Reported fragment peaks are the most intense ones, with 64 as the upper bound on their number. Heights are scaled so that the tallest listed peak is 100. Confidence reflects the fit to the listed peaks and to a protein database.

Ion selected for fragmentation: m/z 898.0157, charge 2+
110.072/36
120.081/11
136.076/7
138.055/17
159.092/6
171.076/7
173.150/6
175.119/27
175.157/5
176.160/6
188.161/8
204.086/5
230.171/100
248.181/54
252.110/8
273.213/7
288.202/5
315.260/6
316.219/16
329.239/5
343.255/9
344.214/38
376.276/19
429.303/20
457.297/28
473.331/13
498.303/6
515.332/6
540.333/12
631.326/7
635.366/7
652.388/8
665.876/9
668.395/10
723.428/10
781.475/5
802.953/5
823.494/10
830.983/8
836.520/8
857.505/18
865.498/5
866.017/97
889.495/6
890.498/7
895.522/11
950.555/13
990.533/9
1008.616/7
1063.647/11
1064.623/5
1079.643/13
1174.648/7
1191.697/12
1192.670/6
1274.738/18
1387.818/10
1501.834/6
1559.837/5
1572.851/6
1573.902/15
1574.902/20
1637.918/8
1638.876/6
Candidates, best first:
* (+229.16)-NLM(+15.99)QLNLAHNILR: 99%
Matched intensity: 59%
Backbone bonds with an ion: 11 of 12
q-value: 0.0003
Species: Homo sapiens
Measured neutral mass: 1794.017 Da
Fragment ions: 110.072 [immonium H]; 175.119 [y1]; 230.171 [intact tag]; 288.202 [y2]; 316.219 [a1]; 344.214 [b1]; 429.303 [a2]; 457.297 [b2]; 498.303 [y4-NH3]; 515.332 [y4]; 540.333 [b3-CH4SO]; 635.366 [y5-NH3]; 652.388 [y5]; 668.395 [b4-CH4SO]; 723.428 [y6]; 781.475 [b5-CH4SO]; 836.520 [y7]; 866.017 [precursor-CH4SO^2]; 889.495 [precursor-NH3^2]; 895.522 [b6-CH4SO]; 950.555 [y8]; 1063.647 [y9]; 1079.643 [b8-CH4SO]; 1191.697 [y10]; 1274.738 [y11-CH4SO]; 1387.818 [y12-CH4SO]

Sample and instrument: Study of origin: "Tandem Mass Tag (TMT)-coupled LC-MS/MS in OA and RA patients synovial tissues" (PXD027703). The sample under study is from Homo sapiens. The sample: run type: fraction series; material: synovial tissue; mixed groups: rheumatoid arthritis pools and osteoarthritis pools; extract: high pH reversed-phase peptide fraction. Proteins were subjected to digestion with trypsin. For these measurements the instrument was Q Exactive and fragmentation was done by HCD.